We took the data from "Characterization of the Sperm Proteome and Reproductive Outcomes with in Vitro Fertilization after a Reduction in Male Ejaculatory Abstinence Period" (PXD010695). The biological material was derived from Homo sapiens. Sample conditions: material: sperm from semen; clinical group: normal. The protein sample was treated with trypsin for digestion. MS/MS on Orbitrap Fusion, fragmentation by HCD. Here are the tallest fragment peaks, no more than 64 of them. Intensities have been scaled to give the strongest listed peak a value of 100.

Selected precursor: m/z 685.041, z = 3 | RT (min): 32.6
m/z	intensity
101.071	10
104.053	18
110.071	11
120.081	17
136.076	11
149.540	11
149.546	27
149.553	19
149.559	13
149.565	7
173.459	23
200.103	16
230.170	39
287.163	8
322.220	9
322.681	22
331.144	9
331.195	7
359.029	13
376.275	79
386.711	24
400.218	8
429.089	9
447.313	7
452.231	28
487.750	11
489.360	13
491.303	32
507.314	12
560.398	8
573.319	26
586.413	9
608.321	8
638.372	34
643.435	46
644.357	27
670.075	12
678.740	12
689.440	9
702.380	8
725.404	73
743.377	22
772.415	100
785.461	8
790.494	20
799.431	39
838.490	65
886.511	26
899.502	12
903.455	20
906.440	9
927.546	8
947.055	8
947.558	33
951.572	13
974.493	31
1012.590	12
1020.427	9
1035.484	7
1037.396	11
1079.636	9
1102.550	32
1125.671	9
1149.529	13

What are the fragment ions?
y1: 376.275
y2: 491.303
y3: 638.372
y4: 725.404
y5: 838.490
y6: 951.572
y7: 1079.636
b4: 573.319
b5: 644.357
b6: 772.415
b7: 903.455
b8: 974.493
b9: 1102.550
internal AQ: 200.103
internal AQM: 331.144
imm(Q): 101.071
imm(M): 104.053
imm(F): 120.081
tag ion: 230.170

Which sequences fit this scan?
(+229.16)-GNTAAQMAQILSFN(+0.98)K(+229.16)
Confidence: 0.99

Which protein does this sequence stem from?
Serpin B6 (SERPINB6, P35237), residues 47 to 61.

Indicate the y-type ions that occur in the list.
y1, y2, y3, y4, y5, y6 and y7.

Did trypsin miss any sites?
No.